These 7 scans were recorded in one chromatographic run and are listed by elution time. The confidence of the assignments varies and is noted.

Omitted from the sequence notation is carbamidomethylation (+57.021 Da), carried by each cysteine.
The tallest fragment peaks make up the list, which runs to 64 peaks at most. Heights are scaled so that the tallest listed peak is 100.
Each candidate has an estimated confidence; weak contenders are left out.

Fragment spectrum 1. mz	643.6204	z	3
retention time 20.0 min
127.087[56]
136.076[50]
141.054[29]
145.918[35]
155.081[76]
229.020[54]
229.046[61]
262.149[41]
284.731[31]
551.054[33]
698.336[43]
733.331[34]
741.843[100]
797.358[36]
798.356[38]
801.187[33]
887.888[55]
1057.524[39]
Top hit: GPYESGSGHSSGLGHQESR, 45%; alternatively other, 55%
Matched peaks:
127.087[56] [a2]
136.076[50] [Y immonium]
141.054[29] [?]
145.918[35] [?]
155.081[76] [b2]
229.020[54] [?]
229.046[61] [?]
262.149[41] [y2]
284.731[31] [?]
551.054[33] [?]
698.336[43] [?]
733.331[34] [y15-NH3++]
741.843[100] [y15++]
797.358[36] [y16-H2O++]
798.356[38] [?]
801.187[33] [?]
887.888[55] [y17++]
1057.524[39] [?]

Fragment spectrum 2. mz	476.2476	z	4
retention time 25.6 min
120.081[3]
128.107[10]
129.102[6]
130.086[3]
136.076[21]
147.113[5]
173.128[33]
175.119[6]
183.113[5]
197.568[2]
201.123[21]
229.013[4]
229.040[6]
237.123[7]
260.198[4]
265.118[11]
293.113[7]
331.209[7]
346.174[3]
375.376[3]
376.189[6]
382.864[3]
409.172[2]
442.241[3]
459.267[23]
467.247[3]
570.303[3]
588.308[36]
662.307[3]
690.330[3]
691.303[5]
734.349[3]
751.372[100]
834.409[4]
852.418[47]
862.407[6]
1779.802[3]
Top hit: unknown

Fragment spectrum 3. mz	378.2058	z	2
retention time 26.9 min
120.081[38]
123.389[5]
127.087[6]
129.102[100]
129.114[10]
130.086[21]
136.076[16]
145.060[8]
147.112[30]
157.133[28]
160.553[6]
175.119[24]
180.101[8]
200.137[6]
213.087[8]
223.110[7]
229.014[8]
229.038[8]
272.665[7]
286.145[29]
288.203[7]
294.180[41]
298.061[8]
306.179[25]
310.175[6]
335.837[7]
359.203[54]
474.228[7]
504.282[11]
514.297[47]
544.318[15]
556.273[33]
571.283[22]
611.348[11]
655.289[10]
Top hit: SGPPELR, 40%; alternatively other, 60%
Matched peaks:
120.081[38] [?]
123.389[5] [?]
127.087[6] [?]
129.102[100] [?]
129.114[10] [R immonium]
130.086[21] [?]
136.076[16] [?]
145.060[8] [b2]
147.112[30] [?]
157.133[28] [?]
160.553[6] [?]
175.119[24] [y1]
180.101[8] [?]
200.137[6] [?]
213.087[8] [?]
223.110[7] [?]
229.014[8] [?]
229.038[8] [?]
272.665[7] [?]
286.145[29] [?]
288.203[7] [y2]
294.180[41] [?]
298.061[8] [?]
306.179[25] [y5++]
310.175[6] [?]
335.837[7] [?]
359.203[54] [?]
474.228[7] [?]
504.282[11] [?]
514.297[47] [y4]
544.318[15] [?]
556.273[33] [?]
571.283[22] [?]
611.348[11] [y5]
655.289[10] [?]

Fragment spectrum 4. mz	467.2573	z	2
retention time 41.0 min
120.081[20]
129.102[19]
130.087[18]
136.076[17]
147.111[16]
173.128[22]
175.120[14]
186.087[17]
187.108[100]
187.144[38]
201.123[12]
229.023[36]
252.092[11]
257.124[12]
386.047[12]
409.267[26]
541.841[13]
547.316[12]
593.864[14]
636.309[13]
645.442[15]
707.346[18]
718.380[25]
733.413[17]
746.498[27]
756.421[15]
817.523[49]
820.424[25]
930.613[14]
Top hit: unknown

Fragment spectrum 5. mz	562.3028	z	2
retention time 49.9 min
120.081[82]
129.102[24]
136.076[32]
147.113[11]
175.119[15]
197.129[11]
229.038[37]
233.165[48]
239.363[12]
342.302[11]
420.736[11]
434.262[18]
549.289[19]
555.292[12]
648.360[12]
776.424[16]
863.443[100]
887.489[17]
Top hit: LFSGAVDSTVK, 98%
Backbone bonds with an ion: 6 of 10
Organism: Homo sapiens
Matched peaks:
120.081[82] [F immonium]
129.102[24] [y1-H2O]
136.076[32] [?]
147.113[11] [y1]
175.119[15] [?]
197.129[11] [?]
229.038[37] [?]
233.165[48] [a2]
239.363[12] [?]
342.302[11] [?]
420.736[11] [?]
434.262[18] [y4]
549.289[19] [y5]
555.292[12] [?]
648.360[12] [y6]
776.424[16] [y8]
863.443[100] [y9]
887.489[17] [?]

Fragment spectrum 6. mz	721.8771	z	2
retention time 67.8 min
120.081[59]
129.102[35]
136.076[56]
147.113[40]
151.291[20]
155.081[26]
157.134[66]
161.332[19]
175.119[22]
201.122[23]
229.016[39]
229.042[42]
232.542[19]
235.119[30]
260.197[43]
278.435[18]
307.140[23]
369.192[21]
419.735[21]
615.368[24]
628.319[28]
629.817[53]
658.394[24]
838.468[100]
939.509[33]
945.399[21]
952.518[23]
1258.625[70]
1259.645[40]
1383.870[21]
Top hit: unassigned

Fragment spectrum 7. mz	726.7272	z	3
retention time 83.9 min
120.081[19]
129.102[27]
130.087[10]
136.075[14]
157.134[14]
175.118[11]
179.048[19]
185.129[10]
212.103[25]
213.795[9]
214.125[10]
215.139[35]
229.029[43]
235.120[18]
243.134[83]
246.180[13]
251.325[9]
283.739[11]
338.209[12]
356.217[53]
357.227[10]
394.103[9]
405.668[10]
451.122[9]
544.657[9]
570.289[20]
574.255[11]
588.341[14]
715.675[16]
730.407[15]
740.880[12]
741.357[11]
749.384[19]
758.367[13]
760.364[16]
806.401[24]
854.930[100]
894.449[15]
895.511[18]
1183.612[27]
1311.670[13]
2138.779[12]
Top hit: no reliable match

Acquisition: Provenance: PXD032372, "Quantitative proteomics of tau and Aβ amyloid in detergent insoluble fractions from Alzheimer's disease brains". The specimen is from Homo sapiens. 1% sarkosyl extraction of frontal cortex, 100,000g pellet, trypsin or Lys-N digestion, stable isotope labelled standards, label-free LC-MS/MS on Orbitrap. Recorded for this sample: material: frontal cortex; clinical group: Alzheimer's disease. Digestion of the proteins employed trypsin. Instrument: Orbitrap Eclipse, HCD.